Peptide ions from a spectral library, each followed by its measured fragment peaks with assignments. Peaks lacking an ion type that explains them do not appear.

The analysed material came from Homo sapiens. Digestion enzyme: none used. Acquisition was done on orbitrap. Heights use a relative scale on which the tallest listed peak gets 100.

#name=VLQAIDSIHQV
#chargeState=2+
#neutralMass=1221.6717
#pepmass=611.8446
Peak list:
86.096	100 (imm(L/I))
101.072	70 (imm(Q))
110.072	31 (imm(H))
118.087	14 (y1)
185.165	93 (a2)
200.105	14 (QA internal)
213.160	42 (b2)
228.135	12 (y2-H2O)
229.119	9 (y2-NH3)
242.150	21 (LQ internal)
246.146	9 (y2)
266.125	15 (HQ internal)
313.187	12 (LQA internal)
316.151	8 (IDS internal)
341.220	29 (b3)
383.204	71 (y3)
412.259	17 (b4)
453.209	11 (DSIH internal)
496.288	6 (y4)
566.297	15 (y5-NH3)
583.323	21 (y5)
698.346	59 (y6)
811.438	46 (y7)
882.469	74 (y8)
992.517	64 (y9-H2O)
993.505	34 (y9-NH3)
1010.531	19 (y9)
Certainty: almost certain